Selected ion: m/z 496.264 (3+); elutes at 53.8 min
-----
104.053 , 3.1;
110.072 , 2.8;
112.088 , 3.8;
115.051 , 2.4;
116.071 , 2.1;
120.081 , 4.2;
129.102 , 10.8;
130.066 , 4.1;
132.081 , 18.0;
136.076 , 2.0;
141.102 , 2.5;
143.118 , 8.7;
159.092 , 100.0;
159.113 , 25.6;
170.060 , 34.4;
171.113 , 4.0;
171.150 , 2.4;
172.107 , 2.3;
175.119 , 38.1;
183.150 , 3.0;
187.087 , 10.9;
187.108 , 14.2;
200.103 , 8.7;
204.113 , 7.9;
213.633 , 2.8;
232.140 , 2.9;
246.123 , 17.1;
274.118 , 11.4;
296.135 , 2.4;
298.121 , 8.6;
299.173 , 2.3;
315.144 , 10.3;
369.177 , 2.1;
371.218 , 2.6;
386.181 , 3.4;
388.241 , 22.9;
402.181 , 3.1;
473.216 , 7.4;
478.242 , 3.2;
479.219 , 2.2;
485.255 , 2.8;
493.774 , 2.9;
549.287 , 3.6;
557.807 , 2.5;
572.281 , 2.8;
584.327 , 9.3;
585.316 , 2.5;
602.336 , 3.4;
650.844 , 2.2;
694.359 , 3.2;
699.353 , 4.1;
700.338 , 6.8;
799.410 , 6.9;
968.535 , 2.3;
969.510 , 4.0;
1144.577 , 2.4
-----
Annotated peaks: 112.09 (imm(R-NH3)), 143.12 (AV-CO internal), 159.09 (imm(W)), 159.11 (a2), 171.11 (AV internal), 172.11 (QA-CO internal), 175.12 (y1), 187.11 (b2), 200.10 (QA internal), 246.12 (SW-CO internal), 274.12 (SW internal), 299.17 (QAV internal), 315.14 (WQ internal), 371.22 (y3-NH3), 386.18 (WQA internal), 388.24 (y3), 402.18 (SWQ internal), 473.22 (SWQA internal), 485.26 (y4-H2O), 493.77 (y9++), 549.29 (y10-NH3++), 557.81 (y10++), 572.28 (b5), 584.33 (y5-H2O), 585.32 (y5-NH3), 602.34 (y5), 650.84 (y11++), 694.36 (y12++), 699.35 (y6-H2O), 700.34 (y6-NH3), 799.41 (y7-NH3), 968.54 (y9-H2O), 969.51 (y9-NH3)
Peptide call: VSWQAVVDVDGRR - 99%
Chemical formula: C64H103N21O20; Explained intensity: 72%; Bond coverage: 8 of 12; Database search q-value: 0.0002; Observed mass: 1485.770 Da

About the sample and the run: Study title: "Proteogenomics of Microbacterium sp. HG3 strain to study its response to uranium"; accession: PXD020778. The sample was taken from Microbacterium sp. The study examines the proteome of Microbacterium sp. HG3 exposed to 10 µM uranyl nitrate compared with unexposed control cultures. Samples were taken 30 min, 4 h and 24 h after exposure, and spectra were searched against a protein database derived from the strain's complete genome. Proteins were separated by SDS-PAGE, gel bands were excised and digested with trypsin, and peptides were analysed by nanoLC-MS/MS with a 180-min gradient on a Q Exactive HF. Sample details: strain: HG3. The protein sample was treated with trypsin for digestion. Mass spectrometer used: Q Exactive HF.